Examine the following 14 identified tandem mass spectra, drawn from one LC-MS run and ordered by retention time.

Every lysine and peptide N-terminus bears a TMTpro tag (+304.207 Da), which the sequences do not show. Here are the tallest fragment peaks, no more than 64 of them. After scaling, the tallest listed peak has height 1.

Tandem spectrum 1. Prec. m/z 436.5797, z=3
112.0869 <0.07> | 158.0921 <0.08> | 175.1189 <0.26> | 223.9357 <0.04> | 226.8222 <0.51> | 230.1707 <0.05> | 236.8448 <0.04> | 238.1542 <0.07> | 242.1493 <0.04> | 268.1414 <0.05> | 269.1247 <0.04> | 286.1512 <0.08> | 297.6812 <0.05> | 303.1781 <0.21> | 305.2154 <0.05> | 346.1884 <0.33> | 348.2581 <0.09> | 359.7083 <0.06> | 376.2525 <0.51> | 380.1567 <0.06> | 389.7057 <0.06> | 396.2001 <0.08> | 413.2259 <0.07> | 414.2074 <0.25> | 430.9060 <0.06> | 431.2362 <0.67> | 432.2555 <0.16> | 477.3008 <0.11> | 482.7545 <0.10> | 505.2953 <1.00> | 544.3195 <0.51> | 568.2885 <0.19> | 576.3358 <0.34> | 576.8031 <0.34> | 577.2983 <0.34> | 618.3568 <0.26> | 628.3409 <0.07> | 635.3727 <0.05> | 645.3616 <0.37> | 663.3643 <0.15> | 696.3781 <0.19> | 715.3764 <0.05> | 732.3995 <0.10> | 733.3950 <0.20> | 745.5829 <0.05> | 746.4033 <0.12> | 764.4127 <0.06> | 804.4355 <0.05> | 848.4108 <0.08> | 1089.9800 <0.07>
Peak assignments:
112.0869	imm. R-NH3
158.0921	y1-NH3
175.1189	y1
242.1493	internal-LQ
286.1512	y2-NH3
303.1781	y2
305.2154	tag ion
348.2581	a1
376.2525	b1
413.2259	y3-H2O
414.2074	y3-NH3
430.9060	precursor-NH3 3+
431.2362	y3
477.3008	a2
505.2953	b2
544.3195	y4
576.3358	b3
628.3409	y5-NH3
635.3727	a4
663.3643	b4
715.3764	y6-NH3
732.3995	y6
746.4033	b5-H2O
764.4127	b5
Potential peptides:
#1 AEASTLQQR | confident, 99%

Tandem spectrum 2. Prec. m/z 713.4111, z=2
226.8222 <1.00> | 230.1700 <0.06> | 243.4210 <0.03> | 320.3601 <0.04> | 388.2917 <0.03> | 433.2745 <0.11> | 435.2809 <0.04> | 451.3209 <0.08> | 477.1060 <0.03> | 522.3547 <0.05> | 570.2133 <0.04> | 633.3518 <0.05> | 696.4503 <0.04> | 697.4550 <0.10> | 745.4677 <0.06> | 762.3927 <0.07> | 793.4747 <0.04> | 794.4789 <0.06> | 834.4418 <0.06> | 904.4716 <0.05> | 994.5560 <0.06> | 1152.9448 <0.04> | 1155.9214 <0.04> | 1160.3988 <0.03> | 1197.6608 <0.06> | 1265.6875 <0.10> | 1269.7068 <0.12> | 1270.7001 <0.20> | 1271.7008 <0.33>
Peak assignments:
433.2745	b1
451.3209	y1
522.3547	y2
633.3518	b3
762.3927	b4
793.4747	y5
904.4716	b6
Potential peptides:
#1 QAEEAAAK | fairly confident, 90%

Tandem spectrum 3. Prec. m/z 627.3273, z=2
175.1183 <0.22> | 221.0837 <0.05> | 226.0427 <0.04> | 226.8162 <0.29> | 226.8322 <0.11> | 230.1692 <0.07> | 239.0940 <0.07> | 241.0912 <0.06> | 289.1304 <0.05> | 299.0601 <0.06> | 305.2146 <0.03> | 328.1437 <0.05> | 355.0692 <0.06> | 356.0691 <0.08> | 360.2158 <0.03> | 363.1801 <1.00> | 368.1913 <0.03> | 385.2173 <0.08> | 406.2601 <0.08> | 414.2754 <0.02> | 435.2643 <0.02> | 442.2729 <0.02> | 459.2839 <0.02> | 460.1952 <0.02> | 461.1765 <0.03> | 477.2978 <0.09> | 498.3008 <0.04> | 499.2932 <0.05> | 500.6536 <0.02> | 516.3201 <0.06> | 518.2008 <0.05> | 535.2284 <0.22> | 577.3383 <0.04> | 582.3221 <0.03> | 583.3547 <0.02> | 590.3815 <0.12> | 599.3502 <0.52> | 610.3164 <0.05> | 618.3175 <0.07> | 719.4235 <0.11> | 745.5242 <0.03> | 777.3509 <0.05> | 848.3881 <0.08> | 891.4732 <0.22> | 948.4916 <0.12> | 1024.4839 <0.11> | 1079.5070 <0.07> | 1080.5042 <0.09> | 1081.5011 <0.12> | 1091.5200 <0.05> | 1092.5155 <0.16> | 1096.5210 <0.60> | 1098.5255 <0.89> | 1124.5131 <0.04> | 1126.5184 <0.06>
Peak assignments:
175.1183	y1
289.1304	y2-NH3
305.2146	tag ion
363.1801	y3
406.2601	b1
459.2839	b2-H2O
460.1952	y4-H2O
461.1765	y4-NH3
477.2978	b2
518.2008	y5-NH3
535.2284	y5
590.3815	b3
618.3175	precursor-H2O 2+
719.4235	b4
777.3509	y7
848.3881	y8
891.4732	b6
948.4916	b7
Potential peptides:
#1 TALEGDGMR | confident, 99%

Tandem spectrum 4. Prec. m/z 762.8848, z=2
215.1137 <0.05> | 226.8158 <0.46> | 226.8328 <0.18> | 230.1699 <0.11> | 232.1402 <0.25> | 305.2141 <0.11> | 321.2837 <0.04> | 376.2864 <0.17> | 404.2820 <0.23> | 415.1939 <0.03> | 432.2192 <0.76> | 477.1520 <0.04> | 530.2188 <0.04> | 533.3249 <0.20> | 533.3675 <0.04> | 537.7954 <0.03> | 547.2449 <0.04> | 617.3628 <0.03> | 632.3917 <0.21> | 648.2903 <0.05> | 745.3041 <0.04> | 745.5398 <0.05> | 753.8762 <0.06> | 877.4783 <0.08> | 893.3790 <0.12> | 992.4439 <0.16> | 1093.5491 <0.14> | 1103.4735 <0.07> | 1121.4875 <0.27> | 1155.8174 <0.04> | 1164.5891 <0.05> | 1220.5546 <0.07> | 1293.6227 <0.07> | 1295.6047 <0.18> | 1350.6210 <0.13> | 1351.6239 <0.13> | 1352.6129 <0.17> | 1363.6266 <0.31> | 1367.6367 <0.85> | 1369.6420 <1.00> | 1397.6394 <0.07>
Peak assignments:
215.1137	y2-NH3
232.1402	y2
305.2141	tag ion
376.2864	a1
404.2820	b1
415.1939	y4-NH3
432.2192	y4
530.2188	y5-NH3
533.3249	b2
547.2449	y5
632.3917	b3
648.2903	y6
745.3041	y7-NH3
753.8762	precursor-H2O 2+
877.4783	b5
893.3790	y8
992.4439	y9
1093.5491	b7
1103.4735	y10-H2O
1121.4875	y10
1164.5891	b8
1293.6227	b9
Potential peptides:
#1 VEVMNTDAEGR | confident, 99%

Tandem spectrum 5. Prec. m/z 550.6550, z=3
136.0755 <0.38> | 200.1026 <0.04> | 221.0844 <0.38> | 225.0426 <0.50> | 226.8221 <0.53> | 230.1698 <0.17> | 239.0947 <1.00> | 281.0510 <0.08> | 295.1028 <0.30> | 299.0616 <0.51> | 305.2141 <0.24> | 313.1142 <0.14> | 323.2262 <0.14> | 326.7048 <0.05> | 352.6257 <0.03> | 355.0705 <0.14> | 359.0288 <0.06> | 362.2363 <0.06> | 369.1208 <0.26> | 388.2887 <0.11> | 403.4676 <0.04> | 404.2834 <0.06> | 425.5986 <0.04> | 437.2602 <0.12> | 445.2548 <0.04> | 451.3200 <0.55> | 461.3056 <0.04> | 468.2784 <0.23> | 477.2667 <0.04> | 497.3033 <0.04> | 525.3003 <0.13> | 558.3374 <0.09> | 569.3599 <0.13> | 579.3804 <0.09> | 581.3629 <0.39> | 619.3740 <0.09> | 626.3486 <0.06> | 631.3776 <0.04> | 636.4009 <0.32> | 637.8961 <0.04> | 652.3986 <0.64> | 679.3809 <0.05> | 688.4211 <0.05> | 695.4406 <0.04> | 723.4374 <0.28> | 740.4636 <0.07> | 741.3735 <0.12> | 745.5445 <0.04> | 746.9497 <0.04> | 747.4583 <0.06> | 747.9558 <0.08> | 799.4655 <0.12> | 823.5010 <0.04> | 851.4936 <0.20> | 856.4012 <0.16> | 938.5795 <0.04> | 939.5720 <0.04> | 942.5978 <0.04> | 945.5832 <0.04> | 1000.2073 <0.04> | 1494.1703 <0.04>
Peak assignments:
136.0755	imm. Y
305.2141	tag ion
451.3200	y1
468.2784	b1
579.3804	y2
581.3629	b2
619.3740	y3-NH3
636.4009	y3
652.3986	b3
695.4406	a4
723.4374	b4
799.4655	y4
823.5010	a5
851.4936	b5
Potential peptides:
#1 YLAAQYGQK | confident, 99%

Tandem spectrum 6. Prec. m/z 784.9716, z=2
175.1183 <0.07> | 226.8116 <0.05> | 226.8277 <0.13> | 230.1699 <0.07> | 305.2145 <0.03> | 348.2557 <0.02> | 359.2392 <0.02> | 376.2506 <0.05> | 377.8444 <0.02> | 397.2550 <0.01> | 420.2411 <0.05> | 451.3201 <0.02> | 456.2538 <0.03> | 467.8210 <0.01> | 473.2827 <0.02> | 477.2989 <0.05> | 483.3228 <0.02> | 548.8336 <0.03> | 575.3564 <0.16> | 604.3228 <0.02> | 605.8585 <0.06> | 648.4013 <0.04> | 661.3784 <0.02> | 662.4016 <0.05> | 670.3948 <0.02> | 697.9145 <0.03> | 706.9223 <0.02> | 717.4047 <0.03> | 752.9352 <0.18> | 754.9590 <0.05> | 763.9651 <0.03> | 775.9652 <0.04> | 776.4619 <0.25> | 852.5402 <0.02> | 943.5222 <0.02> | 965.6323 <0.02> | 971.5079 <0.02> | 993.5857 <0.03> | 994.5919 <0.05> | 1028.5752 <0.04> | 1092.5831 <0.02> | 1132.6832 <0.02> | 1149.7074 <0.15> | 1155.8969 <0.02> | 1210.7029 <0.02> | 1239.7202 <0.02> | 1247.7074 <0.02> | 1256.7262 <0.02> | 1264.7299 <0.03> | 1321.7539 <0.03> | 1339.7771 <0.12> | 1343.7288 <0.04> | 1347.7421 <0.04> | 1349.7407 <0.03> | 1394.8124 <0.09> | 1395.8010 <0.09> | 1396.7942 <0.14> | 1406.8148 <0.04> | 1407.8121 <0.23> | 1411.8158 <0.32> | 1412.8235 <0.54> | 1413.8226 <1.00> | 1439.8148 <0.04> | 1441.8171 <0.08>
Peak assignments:
175.1183	y1
305.2145	tag ion
359.2392	y3
420.2411	b1
456.2538	y4-NH3
473.2827	y4
548.8336	b4 2+
575.3564	y7 2+
604.3228	y5
605.8585	b5 2+
662.4016	b6 2+
697.9145	b7 2+
717.4047	y6
775.9652	precursor-H2O 2+
776.4619	precursor-NH3 2+
852.5402	b2
965.6323	b3
1132.6832	y7-NH3
1149.7074	y7
1210.7029	b5
1394.8124	b7
Potential peptides:
#1 DKLMNLAR | confident, 99%

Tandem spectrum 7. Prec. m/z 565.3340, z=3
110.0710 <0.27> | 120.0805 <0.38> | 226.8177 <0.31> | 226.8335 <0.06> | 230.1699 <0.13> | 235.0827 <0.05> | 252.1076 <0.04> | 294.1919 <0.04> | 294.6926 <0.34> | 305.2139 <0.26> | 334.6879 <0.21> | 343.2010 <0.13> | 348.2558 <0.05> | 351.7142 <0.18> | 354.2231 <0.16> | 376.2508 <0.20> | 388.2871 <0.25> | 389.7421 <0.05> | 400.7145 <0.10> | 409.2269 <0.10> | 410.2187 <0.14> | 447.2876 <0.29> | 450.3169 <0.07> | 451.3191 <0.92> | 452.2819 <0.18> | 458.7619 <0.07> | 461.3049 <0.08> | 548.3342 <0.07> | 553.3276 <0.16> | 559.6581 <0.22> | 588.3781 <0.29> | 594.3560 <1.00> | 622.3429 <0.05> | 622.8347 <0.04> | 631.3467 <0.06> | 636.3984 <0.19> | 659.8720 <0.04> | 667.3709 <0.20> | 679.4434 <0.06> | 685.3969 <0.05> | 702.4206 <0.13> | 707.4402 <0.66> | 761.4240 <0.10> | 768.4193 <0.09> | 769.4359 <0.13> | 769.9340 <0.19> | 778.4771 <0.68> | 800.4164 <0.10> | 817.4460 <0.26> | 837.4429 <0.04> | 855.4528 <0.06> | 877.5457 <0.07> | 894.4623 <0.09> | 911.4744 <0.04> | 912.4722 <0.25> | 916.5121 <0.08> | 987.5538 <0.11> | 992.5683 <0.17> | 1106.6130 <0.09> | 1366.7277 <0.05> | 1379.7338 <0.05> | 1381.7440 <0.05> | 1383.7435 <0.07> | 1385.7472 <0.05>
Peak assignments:
110.0710	imm. H
120.0805	imm. F
252.1076	internal-NH
294.6926	y2 2+
305.2139	tag ion
343.2010	y3-NH3 2+
348.2558	a1
351.7142	y3 2+
376.2508	b1
400.7145	y4-NH3 2+
409.2269	y4 2+
447.2876	b2
451.3191	y1
458.7619	y5 2+
559.6581	precursor-NH3 3+
588.3781	y2
594.3560	b3
622.3429	b9 2+
659.8720	y9 2+
679.4434	a4
685.3969	y3-NH3
702.4206	y3
707.4402	b4
778.4771	b5
800.4164	y4-NH3
817.4460	y4
877.5457	b6
916.5121	y5
987.5538	y6
992.5683	b7
1106.6130	b8
Potential peptides:
#1 AAFLAVDNHK | confident, 99%
Looks chimeric with: FTNTSGFANK/3 at m/z 565.65, with b2 553.3276, y3 636.3984, b3 667.3709, b4 768.4193, b5 855.4528, b6 912.4722

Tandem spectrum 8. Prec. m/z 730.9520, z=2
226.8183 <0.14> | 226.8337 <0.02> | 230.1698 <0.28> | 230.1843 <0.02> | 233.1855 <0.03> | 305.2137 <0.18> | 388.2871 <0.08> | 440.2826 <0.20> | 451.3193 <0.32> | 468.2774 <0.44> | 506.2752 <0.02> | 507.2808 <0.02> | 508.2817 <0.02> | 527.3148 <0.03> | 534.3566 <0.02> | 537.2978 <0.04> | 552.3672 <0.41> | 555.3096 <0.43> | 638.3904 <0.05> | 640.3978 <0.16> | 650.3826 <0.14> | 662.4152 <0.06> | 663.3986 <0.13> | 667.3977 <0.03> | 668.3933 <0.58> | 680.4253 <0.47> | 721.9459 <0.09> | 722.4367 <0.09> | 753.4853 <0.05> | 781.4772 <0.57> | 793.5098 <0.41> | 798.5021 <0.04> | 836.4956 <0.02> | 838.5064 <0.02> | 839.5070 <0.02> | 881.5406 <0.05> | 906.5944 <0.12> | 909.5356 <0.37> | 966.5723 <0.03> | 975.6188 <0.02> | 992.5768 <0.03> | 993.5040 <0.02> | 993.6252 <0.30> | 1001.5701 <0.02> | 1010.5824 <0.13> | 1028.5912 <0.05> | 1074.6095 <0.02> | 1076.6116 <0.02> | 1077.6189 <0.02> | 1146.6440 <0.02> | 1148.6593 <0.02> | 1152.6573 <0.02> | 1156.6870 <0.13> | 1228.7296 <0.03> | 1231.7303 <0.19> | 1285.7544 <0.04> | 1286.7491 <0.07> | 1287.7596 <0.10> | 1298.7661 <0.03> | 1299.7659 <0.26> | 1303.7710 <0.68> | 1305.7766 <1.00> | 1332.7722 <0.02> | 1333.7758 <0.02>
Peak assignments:
305.2137	tag ion
440.2826	a1
451.3193	y1
468.2774	b1
527.3148	a2
534.3566	y2-H2O
537.2978	b2-H2O
552.3672	y2
555.3096	b2
640.3978	a3
650.3826	b3-H2O
662.4152	y3-H2O
663.3986	y3-NH3
668.3933	b3
680.4253	y3
721.9459	precursor-H2O 2+
722.4367	precursor-NH3 2+
753.4853	a4
781.4772	b4
793.5098	y4
881.5406	a5
906.5944	y5
909.5356	b5
975.6188	y6-H2O
992.5768	b6-H2O
993.6252	y6
1010.5824	b6
Potential peptides:
#1 YSIIQTK | confident, 99%

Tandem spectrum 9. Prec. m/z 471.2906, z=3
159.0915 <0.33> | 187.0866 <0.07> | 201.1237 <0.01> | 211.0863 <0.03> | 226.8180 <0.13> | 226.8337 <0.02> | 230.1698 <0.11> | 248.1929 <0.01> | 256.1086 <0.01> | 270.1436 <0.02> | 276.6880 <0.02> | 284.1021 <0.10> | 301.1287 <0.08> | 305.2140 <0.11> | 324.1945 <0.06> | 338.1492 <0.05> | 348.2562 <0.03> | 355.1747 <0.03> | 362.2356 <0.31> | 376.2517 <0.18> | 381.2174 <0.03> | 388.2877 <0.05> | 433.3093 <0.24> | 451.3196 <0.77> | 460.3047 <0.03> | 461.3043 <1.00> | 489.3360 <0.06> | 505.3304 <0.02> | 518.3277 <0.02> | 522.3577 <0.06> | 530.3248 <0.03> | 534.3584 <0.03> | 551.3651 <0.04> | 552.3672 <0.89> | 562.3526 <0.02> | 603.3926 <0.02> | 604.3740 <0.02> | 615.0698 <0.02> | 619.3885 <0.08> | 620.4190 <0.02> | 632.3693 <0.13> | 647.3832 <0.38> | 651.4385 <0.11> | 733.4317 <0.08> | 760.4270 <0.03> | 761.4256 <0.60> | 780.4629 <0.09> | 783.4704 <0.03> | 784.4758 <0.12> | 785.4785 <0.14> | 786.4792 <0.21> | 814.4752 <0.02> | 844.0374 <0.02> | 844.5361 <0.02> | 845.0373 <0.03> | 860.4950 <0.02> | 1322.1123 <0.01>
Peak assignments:
159.0915	imm. W
201.1237	internal-VT
276.6880	y2 2+
301.1287	internal-WN
305.2140	tag ion
362.2356	b1
433.3093	a2
451.3196	y1
461.3043	b2
534.3584	y2-H2O
552.3672	y2
619.3885	a3
647.3832	b3
651.4385	y3
733.4317	a4
761.4256	b4
860.4950	b5
Potential peptides:
#1 GVWNVTK | confident, 99%

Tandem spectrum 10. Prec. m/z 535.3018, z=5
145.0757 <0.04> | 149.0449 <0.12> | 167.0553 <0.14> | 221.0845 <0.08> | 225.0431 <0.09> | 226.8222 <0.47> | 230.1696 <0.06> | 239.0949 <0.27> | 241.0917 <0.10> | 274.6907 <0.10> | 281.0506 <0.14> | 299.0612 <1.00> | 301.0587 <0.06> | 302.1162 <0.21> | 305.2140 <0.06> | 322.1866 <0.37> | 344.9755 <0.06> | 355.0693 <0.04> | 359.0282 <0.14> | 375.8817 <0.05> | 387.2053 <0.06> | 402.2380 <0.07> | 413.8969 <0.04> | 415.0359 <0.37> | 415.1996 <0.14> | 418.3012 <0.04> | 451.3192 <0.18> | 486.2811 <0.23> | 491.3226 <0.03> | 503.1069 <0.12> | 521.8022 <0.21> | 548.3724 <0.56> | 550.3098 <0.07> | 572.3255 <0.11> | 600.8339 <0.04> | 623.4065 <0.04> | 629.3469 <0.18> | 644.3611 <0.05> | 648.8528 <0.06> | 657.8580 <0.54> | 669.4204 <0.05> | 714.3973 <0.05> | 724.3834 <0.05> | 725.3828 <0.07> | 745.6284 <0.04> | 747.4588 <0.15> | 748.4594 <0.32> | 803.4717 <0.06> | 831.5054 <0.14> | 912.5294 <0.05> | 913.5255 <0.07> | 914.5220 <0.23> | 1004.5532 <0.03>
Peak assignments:
274.6907	y2 2+
302.1162	internal-PGM[Oxidation]
305.2140	tag ion
402.2380	b5 2+
415.1996	internal-IPGM[Oxidation]
451.3192	y1
486.2811	b7 2+
521.8022	b8 2+
548.3724	y2
572.3255	b9 2+
600.8339	b10 2+
629.3469	b11 2+
648.8528	b12-H2O 2+
657.8580	b12 2+
714.3973	b13 2+
803.4717	b5
831.5054	y4
Potential peptides:
#1 RAEAAPAATGGGIPGM[Oxidation]LPWPK | confident, 99%

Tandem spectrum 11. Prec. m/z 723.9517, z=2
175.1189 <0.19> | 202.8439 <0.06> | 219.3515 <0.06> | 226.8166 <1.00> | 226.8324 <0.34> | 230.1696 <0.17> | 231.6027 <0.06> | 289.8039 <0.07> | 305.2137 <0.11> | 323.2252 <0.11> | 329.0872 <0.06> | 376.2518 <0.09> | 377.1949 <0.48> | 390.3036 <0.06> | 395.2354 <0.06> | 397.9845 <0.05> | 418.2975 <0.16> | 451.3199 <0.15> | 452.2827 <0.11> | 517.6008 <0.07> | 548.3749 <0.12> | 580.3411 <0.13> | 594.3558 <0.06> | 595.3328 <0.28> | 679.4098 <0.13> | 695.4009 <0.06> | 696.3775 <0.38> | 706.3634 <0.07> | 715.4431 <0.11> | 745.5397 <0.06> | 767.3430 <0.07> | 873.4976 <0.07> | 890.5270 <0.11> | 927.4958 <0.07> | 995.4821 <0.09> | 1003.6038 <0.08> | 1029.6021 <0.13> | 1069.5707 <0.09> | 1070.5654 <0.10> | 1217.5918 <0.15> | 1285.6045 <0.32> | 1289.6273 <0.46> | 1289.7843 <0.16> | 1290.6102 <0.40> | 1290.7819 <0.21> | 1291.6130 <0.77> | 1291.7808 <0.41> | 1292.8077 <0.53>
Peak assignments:
175.1189	y1
305.2137	tag ion
390.3036	a1
418.2975	b1
715.4431	y7
873.4976	b6-NH3
890.5270	b6
1003.6038	b7
1029.6021	y10
Potential peptides:
#1 LSLNGTIIVGR | fairly confident, 90%

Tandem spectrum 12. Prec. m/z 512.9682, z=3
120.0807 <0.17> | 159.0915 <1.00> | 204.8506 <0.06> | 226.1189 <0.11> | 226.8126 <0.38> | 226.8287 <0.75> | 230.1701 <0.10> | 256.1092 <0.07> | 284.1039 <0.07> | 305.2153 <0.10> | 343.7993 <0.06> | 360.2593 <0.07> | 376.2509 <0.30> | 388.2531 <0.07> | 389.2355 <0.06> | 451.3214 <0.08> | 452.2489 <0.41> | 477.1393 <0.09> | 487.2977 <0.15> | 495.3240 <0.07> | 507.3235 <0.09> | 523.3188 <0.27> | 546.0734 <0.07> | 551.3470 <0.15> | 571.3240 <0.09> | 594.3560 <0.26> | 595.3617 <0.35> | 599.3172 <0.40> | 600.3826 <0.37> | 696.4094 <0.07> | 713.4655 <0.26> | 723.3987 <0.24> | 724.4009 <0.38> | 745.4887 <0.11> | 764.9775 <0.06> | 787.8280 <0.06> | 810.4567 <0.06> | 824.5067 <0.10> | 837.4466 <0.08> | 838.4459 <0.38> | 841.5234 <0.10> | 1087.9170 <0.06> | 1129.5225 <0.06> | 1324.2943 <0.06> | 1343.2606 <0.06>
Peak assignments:
120.0807	imm. F
305.2153	tag ion
452.2489	b1
487.2977	y4
571.3240	a2
599.3172	b2
600.3826	y5
713.4655	y6
841.5234	y7
Potential peptides:
#1 M[Oxidation]FPQILVNVR | confident, 99%

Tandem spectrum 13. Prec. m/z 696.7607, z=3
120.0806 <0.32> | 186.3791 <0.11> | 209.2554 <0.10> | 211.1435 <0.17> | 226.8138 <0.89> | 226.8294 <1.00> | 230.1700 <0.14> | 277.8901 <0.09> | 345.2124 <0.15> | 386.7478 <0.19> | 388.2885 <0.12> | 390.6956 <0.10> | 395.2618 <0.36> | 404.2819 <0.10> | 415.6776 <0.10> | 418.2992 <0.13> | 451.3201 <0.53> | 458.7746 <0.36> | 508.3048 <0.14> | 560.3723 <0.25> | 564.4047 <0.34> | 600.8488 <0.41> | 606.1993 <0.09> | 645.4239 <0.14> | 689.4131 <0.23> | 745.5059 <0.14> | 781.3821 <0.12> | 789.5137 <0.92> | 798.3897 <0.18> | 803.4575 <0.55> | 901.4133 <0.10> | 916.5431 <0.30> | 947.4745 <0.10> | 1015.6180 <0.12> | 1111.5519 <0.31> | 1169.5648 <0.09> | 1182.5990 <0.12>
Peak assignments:
386.7478	y4-NH3 2+
395.2618	y4 2+
404.2819	b1
451.3201	y1
560.3723	b3
564.4047	y2
689.4131	b4
789.5137	y4
803.4575	b5
916.5431	b6
1015.6180	b7
Potential peptides:
#1 VGVENLVNAVPQLK | confident, 99%

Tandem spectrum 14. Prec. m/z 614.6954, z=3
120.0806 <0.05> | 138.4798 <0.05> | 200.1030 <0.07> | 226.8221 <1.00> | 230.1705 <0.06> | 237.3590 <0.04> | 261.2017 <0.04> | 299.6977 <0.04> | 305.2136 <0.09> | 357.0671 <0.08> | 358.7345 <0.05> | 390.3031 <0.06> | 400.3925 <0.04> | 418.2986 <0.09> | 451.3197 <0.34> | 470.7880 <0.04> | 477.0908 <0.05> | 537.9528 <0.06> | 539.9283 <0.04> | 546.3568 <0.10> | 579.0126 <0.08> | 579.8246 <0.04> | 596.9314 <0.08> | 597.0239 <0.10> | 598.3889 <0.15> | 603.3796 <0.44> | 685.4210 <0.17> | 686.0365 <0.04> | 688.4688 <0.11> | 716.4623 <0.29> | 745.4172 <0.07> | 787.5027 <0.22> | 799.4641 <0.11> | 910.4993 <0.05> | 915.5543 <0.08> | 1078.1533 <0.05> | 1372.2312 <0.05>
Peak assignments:
120.0806	imm. F
200.1030	internal-AQ
299.6977	y2 2+
305.2136	tag ion
390.3031	a1
418.2986	b1
451.3197	y1
546.3568	b2
598.3889	y2
603.3796	b3
685.4210	y3
688.4688	a4
716.4623	b4
787.5027	b5
799.4641	y4
910.4993	y5-NH3
915.5543	b6
Potential peptides:
#1 LQGIAQQNSFK | confident, 99%

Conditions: The digest was prepared with trypsin. Acquisition was done on Orbitrap Fusion Lumos.